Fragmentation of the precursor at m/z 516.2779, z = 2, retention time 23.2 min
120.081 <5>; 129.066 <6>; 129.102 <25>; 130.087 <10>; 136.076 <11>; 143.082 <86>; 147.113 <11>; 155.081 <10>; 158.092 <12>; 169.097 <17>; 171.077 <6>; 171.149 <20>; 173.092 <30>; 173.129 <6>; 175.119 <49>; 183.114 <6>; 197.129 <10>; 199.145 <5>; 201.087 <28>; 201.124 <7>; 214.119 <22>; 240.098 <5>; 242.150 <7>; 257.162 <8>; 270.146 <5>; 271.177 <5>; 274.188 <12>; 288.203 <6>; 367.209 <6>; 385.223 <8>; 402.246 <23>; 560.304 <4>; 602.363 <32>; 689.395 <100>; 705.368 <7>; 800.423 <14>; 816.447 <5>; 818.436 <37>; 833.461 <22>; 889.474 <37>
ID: AAAESSIQVR (confidence 99%)
Modifications: none
Chemical formula: C42H74N14O16
Calculated monoisotopic mass: 1030.5407 Da
Precursor mass error: +0.5 ppm
Bond coverage: 7 of 9
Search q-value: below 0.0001
Stretches of unproven order: S6-I7
Assigned peaks:
y6	689.395
b2	143.082
y1	175.119
y7	818.436
y8	889.474
y5	602.363
int(AE-28)	173.092
int(AE)	201.087
y3	402.246
b3	214.119
y7-18	800.423
y2	274.188
y1-17	158.092
y3-17	385.223
y2-17	257.162
int(IQ)	242.150
int(SI)	201.124
int(SI-28)	173.129
int(SI-18)	183.114

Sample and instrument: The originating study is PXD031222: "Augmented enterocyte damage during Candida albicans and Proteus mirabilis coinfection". The study's record names Candida albicans and Proteus mirabilis HI4320. The sample: strain: HI4320; medium: KBM cell culture medium; treatment: none (unconditioned medium); time: 5 h. Proteins were subjected to digestion with trypsin. Instrument used: Q Exactive HF.